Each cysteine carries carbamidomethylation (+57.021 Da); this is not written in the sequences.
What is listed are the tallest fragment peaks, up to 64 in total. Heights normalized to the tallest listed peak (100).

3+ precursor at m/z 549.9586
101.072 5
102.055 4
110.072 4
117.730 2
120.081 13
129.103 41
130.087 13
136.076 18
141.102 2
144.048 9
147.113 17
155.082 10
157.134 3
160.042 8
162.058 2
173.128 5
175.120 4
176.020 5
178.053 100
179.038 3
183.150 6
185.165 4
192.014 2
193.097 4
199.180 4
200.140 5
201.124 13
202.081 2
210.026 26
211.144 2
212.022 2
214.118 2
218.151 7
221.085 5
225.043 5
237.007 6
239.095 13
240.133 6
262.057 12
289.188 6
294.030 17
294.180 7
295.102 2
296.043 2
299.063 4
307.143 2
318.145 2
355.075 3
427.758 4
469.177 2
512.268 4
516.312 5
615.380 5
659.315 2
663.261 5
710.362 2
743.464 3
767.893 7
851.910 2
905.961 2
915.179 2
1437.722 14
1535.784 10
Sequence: LPGYTEDEKVNIAAK
Assignment confidence: 99%
Modifications: none | Calculated mass: 1646.8516 Da | Precursor mass error: +1.5 ppm | Intensity explained: 35%
Fragment ions: {"102.055": "imm. E", "129.103": "y1-H2O", "130.087": "y1-NH3", "136.076": "imm. Y", "147.113": "y1", "183.150": "a2", "200.140": "y2-H2O", "201.124": "y2-NH3", "211.144": "b2", "218.151": "y2", "289.188": "y3", "318.145": "internal PGY", "427.758": "y8-H2O++", "516.312": "y5", "615.380": "y6", "663.261": "internal PGYTED", "710.362": "y13-H2O++", "743.464": "y7", "767.893": "y14++", "1437.722": "y13"}

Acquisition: The digestion used trypsin. Acquisition instrument: Orbitrap Fusion. The peak lists were processed by MaxQuant, which moves fragments of known charge to their 1+ m/z.